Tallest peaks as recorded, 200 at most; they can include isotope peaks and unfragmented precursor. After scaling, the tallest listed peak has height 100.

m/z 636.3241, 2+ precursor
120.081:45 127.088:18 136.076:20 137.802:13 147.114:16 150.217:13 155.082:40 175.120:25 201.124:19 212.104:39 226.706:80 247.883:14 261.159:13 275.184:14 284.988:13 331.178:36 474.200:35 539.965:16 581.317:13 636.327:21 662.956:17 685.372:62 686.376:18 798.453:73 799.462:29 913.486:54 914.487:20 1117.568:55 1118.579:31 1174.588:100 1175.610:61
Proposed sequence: PGGFDISLFYR, 99%
Molecular formula: C61H86N14O16 | Theoretical neutral mass: 1270.6346 Da | Precursor error: -0.8 ppm | Intensity explained: 71% | Cleavages seen: 7 of 10 | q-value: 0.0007 | Taxon: Homo sapiens
Ions assigned: imm(F) 120.081; a(2) 127.088; imm(Y) 136.076; b(2) 155.082; y(1) 175.120; int. IS 201.124; b(3) 212.104; int. LF 261.159; b(5) 474.200; y(4)-NH3 581.317; precursor++ 636.327; y(5) 685.372; y(5) iso1 686.376; y(6) 798.453; y(6) iso1 799.462; y(7) 913.486; y(7) iso1 914.487; y(9) 1117.568; y(9) iso1 1118.579; y(10) 1174.588

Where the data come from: The sample material stems from Homo sapiens. The study asks how G-quadruplex structures in core promoter DNA influence transcription by identifying nuclear proteins that bind a biotin-labeled G4-forming core promoter DNA. Pull-downs with HEK293T nuclear extract were done with or without the G4-stabilizing ligand TMPyP4 (20 µM). Recorded for this sample: strain: HEK293T; material: nuclear extract; extract: pull-down with biotinylated G4-containing core promoter DNA; treatment: TMPyP4; dose: 20 µM. The sample was digested using trypsin. For these measurements the instrument was Orbitrap Exploris 480 and fragmentation was done by HCD.